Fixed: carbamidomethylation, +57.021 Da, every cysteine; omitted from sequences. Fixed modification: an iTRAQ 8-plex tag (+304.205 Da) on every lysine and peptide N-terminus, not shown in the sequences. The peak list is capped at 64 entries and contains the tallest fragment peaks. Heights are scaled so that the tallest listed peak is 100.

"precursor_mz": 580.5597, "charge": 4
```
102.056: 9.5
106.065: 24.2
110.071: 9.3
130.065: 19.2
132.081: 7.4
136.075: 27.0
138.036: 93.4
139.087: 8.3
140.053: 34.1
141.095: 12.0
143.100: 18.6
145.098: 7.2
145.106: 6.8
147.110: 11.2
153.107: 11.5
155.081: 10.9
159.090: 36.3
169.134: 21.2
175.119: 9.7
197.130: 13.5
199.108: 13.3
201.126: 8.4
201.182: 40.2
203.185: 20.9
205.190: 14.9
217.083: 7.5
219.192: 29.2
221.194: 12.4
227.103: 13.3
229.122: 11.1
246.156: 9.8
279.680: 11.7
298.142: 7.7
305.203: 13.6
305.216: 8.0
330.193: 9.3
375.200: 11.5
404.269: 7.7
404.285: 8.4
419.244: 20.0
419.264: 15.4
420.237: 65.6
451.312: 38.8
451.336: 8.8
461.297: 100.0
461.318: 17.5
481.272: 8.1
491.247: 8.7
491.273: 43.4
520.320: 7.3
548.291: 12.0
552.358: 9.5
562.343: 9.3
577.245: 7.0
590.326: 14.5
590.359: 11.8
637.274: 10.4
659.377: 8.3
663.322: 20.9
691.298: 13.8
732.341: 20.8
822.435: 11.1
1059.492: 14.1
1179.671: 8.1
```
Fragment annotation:
ion	m/z
y1 +R	175.119
y2 +A	246.156
y3 +E	375.200
y6 +NSD	691.298
y10	1059.492
b1 +V	404.285
b2 +G	461.297
Imm-E	102.056
Proposed peptide: VGPPPPPSGGLPGTLNSDEAR - 90%
Modified residues: only the fixed ones; Formula: C94[13C]7H163N28[15N]O33; Theoretical neutral mass: 2318.2173 Da; Share of listed intensity explained: 15%; Cleavages seen: 7 of 20; Observed mass: 2318.210 Da

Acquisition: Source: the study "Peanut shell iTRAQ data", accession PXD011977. The sample was taken from Arachis hypogaea. Conditions of this sample: run type: fraction series; material: shell; extract: high-pH reversed-phase peptide fraction; itraq channels: mixed treatment conditions. Digested with trypsin. Note that the instrument was TripleTOF 5600.